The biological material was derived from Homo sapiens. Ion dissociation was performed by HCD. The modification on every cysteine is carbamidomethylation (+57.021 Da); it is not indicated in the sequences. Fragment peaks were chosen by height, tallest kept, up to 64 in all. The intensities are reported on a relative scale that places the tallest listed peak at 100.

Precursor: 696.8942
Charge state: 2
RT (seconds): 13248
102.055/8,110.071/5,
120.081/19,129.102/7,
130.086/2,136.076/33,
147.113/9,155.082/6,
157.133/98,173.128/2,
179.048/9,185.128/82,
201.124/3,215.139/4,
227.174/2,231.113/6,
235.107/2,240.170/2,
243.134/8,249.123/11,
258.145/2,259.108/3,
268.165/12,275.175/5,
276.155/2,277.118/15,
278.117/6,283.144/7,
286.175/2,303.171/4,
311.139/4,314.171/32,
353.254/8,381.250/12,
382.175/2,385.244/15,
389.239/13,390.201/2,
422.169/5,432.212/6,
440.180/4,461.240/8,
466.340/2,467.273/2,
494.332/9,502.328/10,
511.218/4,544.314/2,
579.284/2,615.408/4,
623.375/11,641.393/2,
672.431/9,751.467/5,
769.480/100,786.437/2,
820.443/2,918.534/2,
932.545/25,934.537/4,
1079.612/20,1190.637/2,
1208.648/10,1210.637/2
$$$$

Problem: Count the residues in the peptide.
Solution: It has 12 residues.

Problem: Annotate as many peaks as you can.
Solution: 102.055: immonium E, 120.081: immonium F, 129.102: y1-H2O, 130.086: y1-NH3, 136.076: immonium Y, 147.113: y1, 155.082: internal PG, 157.133: a2, 185.128: b2, 215.139: internal LE-CO, 227.174: internal LL, 243.134: internal LE, 249.123: internal EF-CO, 258.145: y2-H2O, 259.108: internal EF-H2O, 268.165: internal PGL, 276.155: y2, 277.118: internal EF, 283.144: internal FY-CO, 286.175: a3, 311.139: internal FY, 314.171: b3, 381.250: internal PGLL, 385.244: y7++, 389.239: y3, 390.201: internal LEF, 422.169: internal EFY-H2O, 440.180: internal EFY, 461.240: b4, 494.332: internal PGLLL, 502.328: y4, 615.408: y5, 623.375: internal PGLLLE, 672.431: y6, 751.467: y7-H2O, 769.480: y7, 932.545: y8, 1079.612: y9, 1190.637: y10-H2O, 1208.648: y10

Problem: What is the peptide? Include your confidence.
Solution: ALEFYPGLLLEK
Confidence: confident

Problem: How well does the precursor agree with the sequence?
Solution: The expected m/z is 696.8923, making the error +2.7 ppm.

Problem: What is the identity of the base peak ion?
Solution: For m/z 769.480, the assignment is y7: the last 7 residues (PGLLLEK), charge 1+.

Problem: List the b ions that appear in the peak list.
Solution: b2, b3 and b4.